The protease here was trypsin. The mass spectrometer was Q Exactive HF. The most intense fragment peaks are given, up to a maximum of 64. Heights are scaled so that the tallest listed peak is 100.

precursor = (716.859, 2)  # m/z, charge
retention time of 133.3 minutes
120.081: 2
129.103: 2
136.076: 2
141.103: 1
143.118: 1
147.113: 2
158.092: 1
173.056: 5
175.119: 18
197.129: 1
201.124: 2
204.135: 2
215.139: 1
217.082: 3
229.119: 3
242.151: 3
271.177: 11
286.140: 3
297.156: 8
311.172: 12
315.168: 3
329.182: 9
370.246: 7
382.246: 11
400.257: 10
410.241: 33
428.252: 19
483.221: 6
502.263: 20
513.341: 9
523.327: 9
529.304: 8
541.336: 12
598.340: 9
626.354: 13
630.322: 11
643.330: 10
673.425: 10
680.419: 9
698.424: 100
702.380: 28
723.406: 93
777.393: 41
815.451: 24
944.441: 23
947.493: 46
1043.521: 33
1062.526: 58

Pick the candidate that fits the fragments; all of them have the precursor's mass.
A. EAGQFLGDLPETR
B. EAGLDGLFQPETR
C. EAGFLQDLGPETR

Choice B, EAGLDGLFQPETR.

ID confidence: 0.99
Labelled peaks:
- 120.081: imm(F)
- 158.092: y(1)-NH3
- 175.119: y(1)
- 242.151: internal AGL
- 286.140: internal GLD
- 502.263: y(4)
- 630.322: y(5)
- 643.330: y(12)-H2O^2
- 777.393: y(6)
- 947.493: y(8)
- 1062.526: y(9)